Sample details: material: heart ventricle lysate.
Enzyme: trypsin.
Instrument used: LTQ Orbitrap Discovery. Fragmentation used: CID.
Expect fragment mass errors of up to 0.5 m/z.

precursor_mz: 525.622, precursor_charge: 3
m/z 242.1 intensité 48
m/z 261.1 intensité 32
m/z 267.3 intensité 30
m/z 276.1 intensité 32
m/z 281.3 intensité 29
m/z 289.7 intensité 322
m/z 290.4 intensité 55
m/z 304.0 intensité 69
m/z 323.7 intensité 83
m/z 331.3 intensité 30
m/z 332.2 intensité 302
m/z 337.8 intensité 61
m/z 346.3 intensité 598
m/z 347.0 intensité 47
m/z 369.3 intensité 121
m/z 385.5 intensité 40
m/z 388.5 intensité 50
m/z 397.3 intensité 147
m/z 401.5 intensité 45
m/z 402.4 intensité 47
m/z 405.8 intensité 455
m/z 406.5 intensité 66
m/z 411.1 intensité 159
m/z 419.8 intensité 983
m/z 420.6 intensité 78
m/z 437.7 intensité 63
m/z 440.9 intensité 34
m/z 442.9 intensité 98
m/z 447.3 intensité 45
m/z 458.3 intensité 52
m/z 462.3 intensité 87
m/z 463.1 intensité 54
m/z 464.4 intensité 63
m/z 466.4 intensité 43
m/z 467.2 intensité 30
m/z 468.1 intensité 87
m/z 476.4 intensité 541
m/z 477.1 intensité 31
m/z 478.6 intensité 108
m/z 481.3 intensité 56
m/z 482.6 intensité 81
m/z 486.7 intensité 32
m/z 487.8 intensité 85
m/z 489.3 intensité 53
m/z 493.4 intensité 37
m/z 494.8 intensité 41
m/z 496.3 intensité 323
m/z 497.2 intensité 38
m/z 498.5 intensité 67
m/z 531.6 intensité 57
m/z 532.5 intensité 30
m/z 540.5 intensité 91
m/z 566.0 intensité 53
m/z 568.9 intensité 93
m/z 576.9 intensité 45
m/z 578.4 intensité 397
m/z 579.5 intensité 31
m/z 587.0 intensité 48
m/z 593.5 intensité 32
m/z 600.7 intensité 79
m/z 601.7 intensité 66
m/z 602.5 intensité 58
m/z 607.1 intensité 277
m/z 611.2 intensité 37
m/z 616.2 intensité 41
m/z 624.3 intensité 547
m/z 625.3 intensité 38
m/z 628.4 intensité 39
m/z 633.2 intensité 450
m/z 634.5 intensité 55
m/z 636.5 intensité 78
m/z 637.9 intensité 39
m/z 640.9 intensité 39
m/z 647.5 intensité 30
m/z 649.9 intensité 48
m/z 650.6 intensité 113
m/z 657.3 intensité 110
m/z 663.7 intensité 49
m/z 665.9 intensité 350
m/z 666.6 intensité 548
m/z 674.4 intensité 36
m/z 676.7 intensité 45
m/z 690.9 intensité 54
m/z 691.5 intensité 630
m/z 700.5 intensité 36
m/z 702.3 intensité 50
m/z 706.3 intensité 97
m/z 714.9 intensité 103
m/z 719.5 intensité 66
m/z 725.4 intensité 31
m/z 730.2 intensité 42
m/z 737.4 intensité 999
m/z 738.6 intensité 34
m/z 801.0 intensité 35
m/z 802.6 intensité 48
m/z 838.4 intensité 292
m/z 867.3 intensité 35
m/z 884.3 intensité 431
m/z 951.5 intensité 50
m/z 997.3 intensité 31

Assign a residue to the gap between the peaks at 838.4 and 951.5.
gap=113.1; residue=leucine or isoleucine (L/I); residue mass=113.1

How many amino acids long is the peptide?
The peptide has 13 residues.

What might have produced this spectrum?
1. HRAVNLFLQGYEK, 99%

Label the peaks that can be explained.
289.7: b5^2; 346.3: b6^2; 369.3: y6^2; 411.1: b7-H2O^2 or b7-NH3^2; 419.8: b7^2; 442.9: y7^2; 464.4: b4; 476.4: b8^2; 496.3: y4; 497.2: y4 M+1; 540.5: b9^2; 568.9: b10^2; 578.4: b5; 579.5: b5 M+1; 607.1: y5-NH3; 624.3: y5; 625.3: y5 M+1; 650.6: b11^2; 691.5: b6; 706.3: b12-NH3^2 or b12-H2O^2; 714.9: b12^2; 737.4: y6; 838.4: b7; 884.3: y7; 951.5: b8

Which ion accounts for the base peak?
The ion at m/z 737.4 is y6, corresponding to the last 6 residues (LQGYEK), charge 1+.

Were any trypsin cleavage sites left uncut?
Missed sites: 1, after R2.

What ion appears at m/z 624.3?
m/z 624.3, ion y5, the last 5 residues (QGYEK), charge 1+.

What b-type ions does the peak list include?
b4, b5, b6, b7, b8, b9, b10, b11 and b12.